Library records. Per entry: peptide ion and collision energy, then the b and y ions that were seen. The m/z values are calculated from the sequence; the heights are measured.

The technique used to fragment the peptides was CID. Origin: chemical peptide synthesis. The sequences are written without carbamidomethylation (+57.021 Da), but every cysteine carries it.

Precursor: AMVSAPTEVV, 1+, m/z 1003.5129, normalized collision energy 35
886.434 ... 100 [b_9];
544.298 ... 55 [y_5];
787.365 ... 40 [b_8];
460.222 ... 10 [b_5];
615.335 ... 8 [y_6];
658.323 ... 3 [b_7];
389.185 ... 2 [b_4]

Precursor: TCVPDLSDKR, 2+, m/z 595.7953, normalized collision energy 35
830.437 ... 100 [y_7];
929.505 ... 22 [y_8];
303.214 ... 20 [y_2];
262.086 ... 19 [b_2];
888.377 ... 19 [b_8];
361.154 ... 16 [b_3];
465.256 ... 13 [y_8++];
573.234 ... 12 [b_5];
618.357 ... 10 [y_5];
733.384 ... 6 [y_6];
175.119 ... 4 [y_1];
415.722 ... 4 [y_7++];
505.273 ... 4 [y_4];
545.271 ... 4 [y_9++];
686.318 ... 4 [b_6];
1016.472 ... 2 [b_9];
458.207 ... 1 [b_4];
508.740 ... 1 [b_9++]

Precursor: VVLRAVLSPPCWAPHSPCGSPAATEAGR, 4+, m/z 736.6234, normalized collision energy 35
702.648 ... 100 [y_20+++];
838.551 ... 56 [b_8];
1086.546 ... 31 [b_20++];
1004.941 ... 28 [y_19++];
725.405 ... 27 [b_13++];
386.701 ... 22 [y_8++];
751.519 ... 19 [b_7];
772.395 ... 19 [y_8];
876.400 ... 14 [y_17++];
670.297 ... 11 [y_19+++];
916.448 ... 11 [y_10];
604.305 ... 10 [y_6];
780.729 ... 10 [b_22+++];
533.268 ... 8 [y_5];
699.315 ... 8 [y_14++];
773.932 ... 8 [b_14++];
804.409 ... 8 [b_23+++];
724.700 ... 7 [b_20+++];
747.841 ... 7 [y_15++];
783.360 ... 7 [y_16++];
1053.468 ... 7 [y_20++];
587.269 ... 6 [y_12++];
675.342 ... 6 [y_7];
878.088 ... 6 [y_25+++];
638.435 ... 5 [b_6];
689.887 ... 5 [b_12++];
468.329 ... 4 [b_4];
596.847 ... 4 [b_11++];
695.689 ... 4 [b_19+++];
826.055 ... 4 [y_24+++];
885.977 ... 4 [b_16++];
956.415 ... 4 [y_18++];
1043.030 ... 4 [b_19++];
432.220 ... 3 [y_4];
623.338 ... 3 [b_17+++];
769.353 ... 3 [y_22+++];
904.784 ... 3 [b_26+++];
934.504 ... 3 [b_17++];
303.178 ... 2 [y_3];
430.217 ... 2 [y_9++];
516.832 ... 2 [b_10++];
538.743 ... 2 [y_11++];
539.366 ... 2 [b_5];
590.987 ... 2 [b_16+++];
630.786 ... 2 [y_13++];
676.682 ... 2 [b_18+++];
757.050 ... 2 [b_21+++];
802.376 ... 2 [y_23+++];
859.427 ... 2 [y_9];
881.105 ... 2 [b_25+++];
948.806 ... 2 [y_27+++];
1014.519 ... 2 [b_18++];
1096.984 ... 2 [y_21++];
1170.591 ... 2 [b_22++];
498.897 ... 1 [y_15+++];
584.602 ... 1 [y_17+++];
637.946 ... 1 [y_18+++];
842.461 ... 1 [b_15++];
923.792 ... 1 [b_27+++];
935.604 ... 1 [b_9]

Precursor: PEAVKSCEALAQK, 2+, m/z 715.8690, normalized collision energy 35
906.435 ... 100 [y_8];
1034.530 ... 62 [y_9];
298.140 ... 38 [b_3];
602.821 ... 37 [y_11++];
397.208 ... 31 [b_4];
1085.530 ... 24 [b_10];
1156.567 ... 24 [b_11];
819.403 ... 20 [y_7];
1133.598 ... 20 [y_10];
530.330 ... 17 [y_5];
346.208 ... 15 [y_3];
227.103 ... 14 [b_2];
525.303 ... 14 [b_5];
1204.635 ... 13 [y_11];
642.816 ... 12 [b_12++];
901.408 ... 12 [b_8];
972.445 ... 12 [b_9];
667.343 ... 11 [y_12++];
517.769 ... 10 [y_9++];
459.293 ... 9 [y_4];
1284.625 ... 9 [b_12];
659.372 ... 8 [y_6];
275.171 ... 6 [y_2];
543.268 ... 5 [b_10++];
567.303 ... 5 [y_10++];
612.335 ... 5 [b_6];
578.787 ... 4 [b_11++];
772.366 ... 4 [b_7];
486.726 ... 3 [b_9++];
386.687 ... 1 [b_7++]

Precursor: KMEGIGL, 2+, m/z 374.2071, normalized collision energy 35
559.291 ... 100 [b_5];
189.123 ... 58 [y_2];
616.312 ... 37 [b_6];
359.229 ... 18 [y_4];
132.102 ... 16 [y_1];
389.185 ... 14 [b_3];
488.271 ... 10 [y_5];
260.143 ... 7 [b_2];
308.660 ... 5 [b_6++];
302.207 ... 2 [y_3];
446.207 ... 2 [b_4];
619.312 ... 2 [y_6]

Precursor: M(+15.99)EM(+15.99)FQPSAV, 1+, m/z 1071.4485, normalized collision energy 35
699.248 ... 100 [b_5];
954.370 ... 50 [b_8];
424.121 ... 17 [b_3];
571.189 ... 13 [b_4];
883.332 ... 9 [b_7];
373.208 ... 5 [y_4];
501.267 ... 4 [y_5];
795.371 ... 3 [y_7];
796.300 ... 3 [b_6];
648.335 ... 2 [y_6]